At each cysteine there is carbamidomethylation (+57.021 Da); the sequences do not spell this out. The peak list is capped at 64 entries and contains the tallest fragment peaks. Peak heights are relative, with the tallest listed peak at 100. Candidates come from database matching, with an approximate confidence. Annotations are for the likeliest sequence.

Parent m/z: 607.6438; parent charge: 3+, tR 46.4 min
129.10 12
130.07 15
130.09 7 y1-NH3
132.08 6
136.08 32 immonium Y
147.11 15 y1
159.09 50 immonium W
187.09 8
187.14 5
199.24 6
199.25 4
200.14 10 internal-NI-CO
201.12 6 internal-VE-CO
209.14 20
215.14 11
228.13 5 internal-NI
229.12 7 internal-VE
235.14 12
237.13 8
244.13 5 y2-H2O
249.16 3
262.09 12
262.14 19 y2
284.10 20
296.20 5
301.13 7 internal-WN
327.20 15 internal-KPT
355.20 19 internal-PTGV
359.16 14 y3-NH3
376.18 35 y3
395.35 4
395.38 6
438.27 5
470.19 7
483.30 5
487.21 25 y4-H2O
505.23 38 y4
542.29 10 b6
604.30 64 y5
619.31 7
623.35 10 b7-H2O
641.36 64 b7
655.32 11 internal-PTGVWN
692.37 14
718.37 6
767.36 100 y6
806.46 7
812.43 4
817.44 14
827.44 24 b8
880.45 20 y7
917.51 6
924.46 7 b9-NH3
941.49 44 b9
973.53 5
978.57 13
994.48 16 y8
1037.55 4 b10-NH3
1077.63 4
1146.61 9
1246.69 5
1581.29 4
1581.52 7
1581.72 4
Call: TGKPTGVWNIYVENDK
P(correct): 99%
Chemical formula: C82H125N21O26; Precursor mass error: -0.5 ppm; Explained intensity: 71%; Backbone bonds with an ion: 10 of 15; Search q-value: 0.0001; Order taken from the database: T1-G6

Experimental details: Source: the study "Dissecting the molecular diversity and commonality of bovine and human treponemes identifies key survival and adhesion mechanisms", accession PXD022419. Sample conditions: organism: Treponema phagedenis; material: cell pellet. The digestion used trypsin. Recorded on Q Exactive.